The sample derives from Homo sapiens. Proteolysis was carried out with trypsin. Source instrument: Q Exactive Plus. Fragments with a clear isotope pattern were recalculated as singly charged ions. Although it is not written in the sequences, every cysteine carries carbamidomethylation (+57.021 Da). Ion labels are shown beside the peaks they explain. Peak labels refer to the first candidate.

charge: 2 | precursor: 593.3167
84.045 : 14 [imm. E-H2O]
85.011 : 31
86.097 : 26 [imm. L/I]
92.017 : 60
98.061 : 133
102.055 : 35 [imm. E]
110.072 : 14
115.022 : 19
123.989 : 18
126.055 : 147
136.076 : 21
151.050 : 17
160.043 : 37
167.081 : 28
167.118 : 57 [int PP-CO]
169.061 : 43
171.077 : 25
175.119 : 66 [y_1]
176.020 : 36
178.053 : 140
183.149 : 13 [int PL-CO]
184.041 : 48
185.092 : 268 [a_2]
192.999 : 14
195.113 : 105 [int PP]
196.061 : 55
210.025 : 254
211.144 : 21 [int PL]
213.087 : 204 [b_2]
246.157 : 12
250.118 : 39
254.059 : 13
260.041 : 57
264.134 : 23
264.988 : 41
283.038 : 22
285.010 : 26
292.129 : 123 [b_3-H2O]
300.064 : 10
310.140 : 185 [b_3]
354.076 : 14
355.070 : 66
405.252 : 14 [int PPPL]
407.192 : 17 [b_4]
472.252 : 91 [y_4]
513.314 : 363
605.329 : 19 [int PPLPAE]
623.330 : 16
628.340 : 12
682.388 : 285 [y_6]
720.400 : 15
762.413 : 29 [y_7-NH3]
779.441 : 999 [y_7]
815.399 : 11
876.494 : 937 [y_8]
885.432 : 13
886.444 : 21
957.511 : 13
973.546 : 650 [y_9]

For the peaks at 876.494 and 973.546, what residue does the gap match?
The gap amounts to 97.052; the matching residue is proline (P) at residue mass 97.053.

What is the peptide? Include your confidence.
- DPPPPPLPAER (prob. 99%)

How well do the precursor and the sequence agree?
We calculate m/z 593.3168, so the error is -0.1 ppm.

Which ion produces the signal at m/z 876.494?
Peak at m/z 876.494, assigned y_8: the last 8 residues (PPPLPAER), charge 1+.

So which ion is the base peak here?
For m/z 779.441, the assignment is y_7: the last 7 residues (PPLPAER), charge 1+.

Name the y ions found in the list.
y1, y4, y6, y7, y8 and y9.